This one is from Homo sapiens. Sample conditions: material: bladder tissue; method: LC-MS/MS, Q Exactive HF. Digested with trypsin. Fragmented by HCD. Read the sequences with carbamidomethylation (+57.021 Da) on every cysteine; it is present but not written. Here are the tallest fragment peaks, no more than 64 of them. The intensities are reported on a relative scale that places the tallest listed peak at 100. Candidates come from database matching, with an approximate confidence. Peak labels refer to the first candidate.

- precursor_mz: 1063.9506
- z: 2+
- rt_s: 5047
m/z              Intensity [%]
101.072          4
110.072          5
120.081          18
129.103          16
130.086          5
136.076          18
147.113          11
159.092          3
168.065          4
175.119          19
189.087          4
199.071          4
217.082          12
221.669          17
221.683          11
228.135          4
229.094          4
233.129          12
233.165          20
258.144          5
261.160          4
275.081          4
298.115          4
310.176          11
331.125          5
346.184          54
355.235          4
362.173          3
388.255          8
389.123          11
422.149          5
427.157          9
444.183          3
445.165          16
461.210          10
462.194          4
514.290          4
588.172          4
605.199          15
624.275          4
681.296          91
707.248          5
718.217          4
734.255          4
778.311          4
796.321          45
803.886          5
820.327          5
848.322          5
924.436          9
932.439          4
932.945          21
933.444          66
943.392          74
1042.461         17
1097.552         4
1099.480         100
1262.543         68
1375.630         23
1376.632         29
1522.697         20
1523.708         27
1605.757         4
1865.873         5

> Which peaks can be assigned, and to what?
175.119 [y1], 346.184 [y3], 461.210 [y4], 624.275 [y5], 681.296 [y6], 796.321 [y7], 943.392 [y8], 1042.461 [y9], 1099.480 [y10], 1262.543 [y11], 1375.630 [y12], 1522.697 [y13], 217.082 [b2], 331.125 [b3], 445.165 [b4], 605.199 [b5], 444.183 [y4-17], 778.311 [y7-18], 199.071 [b2-18], 427.157 [b4-18], 588.172 [b5-17], 734.255 [b6-18], 848.322 [b7-17], 189.087 [a2], 229.094 [internal-NN], 233.165 [internal-FL-28], 261.160 [internal-FL], 275.081 [internal-NC], 362.173 [internal-VFN[Deamidated]], 389.123 [internal-NNC], 422.149 [internal-NCF], 120.081 [Imm-F], 136.076 [Imm-Y], 1376.632 [y12 isotope], 1523.708 [y13 isotope]

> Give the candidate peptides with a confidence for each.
{"SENNCFLYGVFN[Deamidated]GYDGNR": "99%"}

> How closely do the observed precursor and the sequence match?
The mass error is +3.1 ppm, as the calculated m/z is 1063.9473.

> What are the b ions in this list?
b2, b3, b4 and b5.

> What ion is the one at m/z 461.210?
What appears at m/z 461.210 is y4, namely the last 4 residues (DGNR), charge 1+.